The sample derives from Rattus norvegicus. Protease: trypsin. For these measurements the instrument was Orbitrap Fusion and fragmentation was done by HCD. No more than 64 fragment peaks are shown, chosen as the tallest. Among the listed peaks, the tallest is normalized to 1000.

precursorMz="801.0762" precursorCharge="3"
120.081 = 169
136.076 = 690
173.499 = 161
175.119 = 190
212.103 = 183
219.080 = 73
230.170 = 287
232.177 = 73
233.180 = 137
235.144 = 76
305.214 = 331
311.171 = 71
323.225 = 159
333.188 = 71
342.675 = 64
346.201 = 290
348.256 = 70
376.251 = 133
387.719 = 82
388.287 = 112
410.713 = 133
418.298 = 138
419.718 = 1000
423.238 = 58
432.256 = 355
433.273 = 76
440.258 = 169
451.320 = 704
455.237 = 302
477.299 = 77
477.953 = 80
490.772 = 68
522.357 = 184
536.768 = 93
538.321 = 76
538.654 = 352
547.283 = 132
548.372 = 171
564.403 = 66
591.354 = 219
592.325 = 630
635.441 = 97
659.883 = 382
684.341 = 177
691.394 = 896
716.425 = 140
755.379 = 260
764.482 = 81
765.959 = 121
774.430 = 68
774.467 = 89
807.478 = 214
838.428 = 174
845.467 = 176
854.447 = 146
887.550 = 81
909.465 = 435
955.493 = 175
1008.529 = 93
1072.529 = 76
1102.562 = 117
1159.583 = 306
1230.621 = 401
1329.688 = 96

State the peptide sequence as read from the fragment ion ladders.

The precursor, m/z 801.0762 with charge state 3+, has neutral mass 2400.207 Da.

y-ion series, C-terminus onward, starting at 19.018 (water plus a proton):
y1 175.119: +156.101 = R
y3 333.188: +158.069 = possibly A + S, or G + T (order not shown)
y4 432.256: +99.068 = V
y5 547.283: +115.027 = D
y6 684.341: +137.058 = H
y7 755.379: +71.038 = A
y8 854.447: +99.068 = V
y9 955.493: +101.046 = T
y10 1102.562: +147.069 = F
y11 1159.583: +57.021 = G
y12 1230.621: +71.038 = A
y13 1329.688: +99.067 = V
From the final y ion to the whole peptide (MH+): 1071.53 = a gap that this step does not resolve

Reading from the N-terminal end, the b series starts at a proton (1.007):
b1 376.251: +375.244 = A with the terminal +304.21
b2 477.299: +101.048 = T
b3 592.325: +115.026 = D
b4 691.394: +99.069 = V
b5 838.428: +147.034 = M(+15.99)
b6 909.465: +71.037 = A
b7 1072.529: +163.064 = Y

Putting the steps together: (tmtpro)-ATDVM(ox)AYVAGFTVAHDV[gap 158.069]R. This is not a full sequence.

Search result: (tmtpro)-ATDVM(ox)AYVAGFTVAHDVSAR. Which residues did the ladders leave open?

Gap 158.069 -> SA (158.069)
The whole peptide comes to 2400.207 Da, against 2400.207 measured.

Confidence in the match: confident, 99%
Peaks accounted for: F immonium at 120.081 | Y immonium at 136.076 | y1 at 175.119 | int(M(ox)A) at 219.080 | whole tag at 305.214 | y3 at 333.188 | y6^2 at 342.675 | a1 at 348.256 | b1 at 376.251 | y4 at 432.256 | b2 at 477.299 | y5 at 547.283 | b3 at 592.325 | y6 at 684.341 | b4 at 691.394 | y7 at 755.379 | b5-CH4SO at 774.430 | b5 at 838.428 | b6-CH4SO at 845.467 | y8 at 854.447 | b6 at 909.465 | y9 at 955.493 | b7-CH4SO at 1008.529 | b7 at 1072.529 | y10 at 1102.562 | y11 at 1159.583 | y12 at 1230.621 | y13 at 1329.688